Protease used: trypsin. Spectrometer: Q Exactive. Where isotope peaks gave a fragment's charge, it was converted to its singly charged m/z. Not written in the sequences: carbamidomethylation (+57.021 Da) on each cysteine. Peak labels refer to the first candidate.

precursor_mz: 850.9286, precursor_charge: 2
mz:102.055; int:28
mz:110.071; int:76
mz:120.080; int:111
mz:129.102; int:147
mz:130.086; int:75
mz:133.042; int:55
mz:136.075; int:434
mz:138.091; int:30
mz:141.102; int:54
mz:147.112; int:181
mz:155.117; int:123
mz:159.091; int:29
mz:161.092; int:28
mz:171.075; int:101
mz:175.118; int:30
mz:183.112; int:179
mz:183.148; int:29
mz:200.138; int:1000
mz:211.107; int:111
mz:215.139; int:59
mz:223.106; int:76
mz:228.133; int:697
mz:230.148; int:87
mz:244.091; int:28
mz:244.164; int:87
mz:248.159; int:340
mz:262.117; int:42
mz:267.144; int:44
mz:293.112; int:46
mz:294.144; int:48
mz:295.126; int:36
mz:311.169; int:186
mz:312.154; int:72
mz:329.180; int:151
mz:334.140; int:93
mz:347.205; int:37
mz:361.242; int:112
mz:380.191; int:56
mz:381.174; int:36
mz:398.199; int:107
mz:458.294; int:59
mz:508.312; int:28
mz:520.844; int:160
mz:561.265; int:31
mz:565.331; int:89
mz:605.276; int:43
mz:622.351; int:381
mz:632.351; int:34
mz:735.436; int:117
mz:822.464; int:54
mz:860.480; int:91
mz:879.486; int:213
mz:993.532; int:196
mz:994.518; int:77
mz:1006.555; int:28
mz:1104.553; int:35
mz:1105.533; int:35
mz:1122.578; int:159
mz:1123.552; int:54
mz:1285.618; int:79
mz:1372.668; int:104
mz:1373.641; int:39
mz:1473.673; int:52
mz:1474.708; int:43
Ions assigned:
- y1 +K, 147.11
- y2 +T, 248.16
- y3 +I, 361.24
- y4 +F, 508.31
- y5 +G, 565.33
- y6 +G, 622.35
- y7 +I, 735.44
- y8 +S, 822.46
- y9 +G, 879.49
- y10 +N, 993.53
- y11 +E, 1122.58
- y13 +SY, 1372.67
- b2 +NL, 228.13
- b3 +T, 329.18
- y1-18, 129.10
- y1-17, 130.09
- y2-18, 230.15
- y11-18, 1104.55
- b2-17, 211.11
- b3-18, 311.17
- b3-17, 312.15
- b4-18, 398.20
- b5-18, 561.27
- a2, 200.14
- int LT, 215.14
- int EN, 244.09
- int GGF, 262.12
- int YE, 293.11
- Imm-E, 102.06
- Imm-F, 120.08
- Imm-Y, 136.08
Putative IDs: {"NLTSYENGSIGGFITK": "99%"}
Elemental formula: C75H117N19O26
Theoretical neutral mass: 1699.8417 Da
Precursor mass error: +0.5 ppm
Matched intensity: 73%
Bond coverage: 13 of 15
Measured neutral mass: 1699.843 Da
Termini: one end was not made by the enzyme
Order taken from the database: N1-L2, S4-Y5